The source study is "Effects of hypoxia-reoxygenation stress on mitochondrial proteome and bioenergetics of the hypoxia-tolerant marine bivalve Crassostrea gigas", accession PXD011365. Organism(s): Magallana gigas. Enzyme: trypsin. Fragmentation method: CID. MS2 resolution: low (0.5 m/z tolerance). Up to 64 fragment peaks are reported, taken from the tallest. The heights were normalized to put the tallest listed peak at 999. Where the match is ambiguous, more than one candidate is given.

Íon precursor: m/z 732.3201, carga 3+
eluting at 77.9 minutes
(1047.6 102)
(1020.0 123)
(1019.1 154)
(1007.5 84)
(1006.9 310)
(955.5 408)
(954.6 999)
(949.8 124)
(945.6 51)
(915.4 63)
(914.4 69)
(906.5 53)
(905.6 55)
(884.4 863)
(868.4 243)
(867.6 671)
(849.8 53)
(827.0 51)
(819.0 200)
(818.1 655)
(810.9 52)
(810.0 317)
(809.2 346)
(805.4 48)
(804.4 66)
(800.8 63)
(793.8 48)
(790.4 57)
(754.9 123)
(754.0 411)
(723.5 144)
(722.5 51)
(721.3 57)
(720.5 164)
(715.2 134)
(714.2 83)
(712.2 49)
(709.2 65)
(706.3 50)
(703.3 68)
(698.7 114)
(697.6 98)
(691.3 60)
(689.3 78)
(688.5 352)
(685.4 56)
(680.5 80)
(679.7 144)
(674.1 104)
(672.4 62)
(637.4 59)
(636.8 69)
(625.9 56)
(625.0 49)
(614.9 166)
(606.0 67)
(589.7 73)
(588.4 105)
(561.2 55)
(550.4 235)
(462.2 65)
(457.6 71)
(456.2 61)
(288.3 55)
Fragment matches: 954.6: y16^2; 867.6: y15^2; 818.1: y14^2; 754.0: y13^2; 688.5: y12^2; 550.4: y10^2; 614.9: y11^2; 1019.1: y17^2; 698.7: y18^3; 588.4: y5; 1047.6: y18^2; 804.4: b14^2; 462.2: b4; 790.4: y7; 685.4: y6-18; 288.3: b3; 905.6: y8; 561.2: b5
ID: TGEC(pam)VQMFEGHDSDINSVR
How sure: fairly high, 90%
Calculated monoisotopic mass: 2193.9419 Da
Explained intensity: 43%
Bonds covered: 12 of 18
Neutral mass: 2193.938 Da
Order not fixed by the main ion series: G10-H11, S13-D14, I15-R19